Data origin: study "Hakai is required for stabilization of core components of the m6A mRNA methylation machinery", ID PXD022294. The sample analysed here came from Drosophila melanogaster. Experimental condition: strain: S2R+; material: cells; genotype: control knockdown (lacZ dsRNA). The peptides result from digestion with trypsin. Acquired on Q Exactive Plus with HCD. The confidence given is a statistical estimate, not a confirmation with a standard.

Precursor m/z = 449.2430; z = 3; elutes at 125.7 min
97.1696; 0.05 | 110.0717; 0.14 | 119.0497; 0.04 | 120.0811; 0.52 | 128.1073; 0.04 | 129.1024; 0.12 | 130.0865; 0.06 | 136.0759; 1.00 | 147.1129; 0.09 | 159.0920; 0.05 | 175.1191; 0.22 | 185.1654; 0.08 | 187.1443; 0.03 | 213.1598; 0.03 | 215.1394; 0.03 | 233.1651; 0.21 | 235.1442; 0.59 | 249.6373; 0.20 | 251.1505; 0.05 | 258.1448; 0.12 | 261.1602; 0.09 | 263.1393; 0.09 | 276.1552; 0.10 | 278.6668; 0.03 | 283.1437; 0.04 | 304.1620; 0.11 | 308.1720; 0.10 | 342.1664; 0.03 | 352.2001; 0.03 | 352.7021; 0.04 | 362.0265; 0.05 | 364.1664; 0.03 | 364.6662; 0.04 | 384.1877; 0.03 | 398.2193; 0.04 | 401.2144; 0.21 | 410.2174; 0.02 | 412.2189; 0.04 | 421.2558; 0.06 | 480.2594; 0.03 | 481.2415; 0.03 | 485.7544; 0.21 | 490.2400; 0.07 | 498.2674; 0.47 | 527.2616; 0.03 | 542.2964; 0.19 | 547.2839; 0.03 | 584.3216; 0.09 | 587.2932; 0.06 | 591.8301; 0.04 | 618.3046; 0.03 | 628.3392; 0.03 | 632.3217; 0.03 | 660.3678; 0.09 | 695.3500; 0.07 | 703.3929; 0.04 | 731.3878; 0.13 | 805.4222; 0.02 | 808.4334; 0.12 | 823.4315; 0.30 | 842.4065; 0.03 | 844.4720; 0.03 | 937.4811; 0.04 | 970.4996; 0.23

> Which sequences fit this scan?
YVIFYIRDEK (0.99)

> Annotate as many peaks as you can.
136.0759 = immonium Y; 235.1442 = a2; 120.0811 = immonium F; 823.4315 = y6; 970.4996 = y7; 233.1651 = int IF-CO; 485.7544 = y7 2+; 542.2964 = y8 2+; 258.1448 = y2-H2O; 129.1024 = y1-H2O; 276.1552 = y2; 263.1393 = b2; 147.1129 = y1; 261.1602 = int IF; 660.3678 = y5; 185.1654 = int VI-CO; 130.0865 = y1-NH3; 591.8301 = y9 2+; 412.2189 = y6 2+; 213.1598 = int VI; 547.2839 = y4; 805.4222 = y6-H2O
Probable second peptide in the scan: VAHIYFLPPER/3 at m/z 447.92, with 175.1191 = y1; 304.1620 = y2; 308.1720 = b3; 401.2144 = y3; 421.2558 = b4; 498.2674 = y4; 584.3216 = b5; 731.3878 = b6; 844.4720 = b7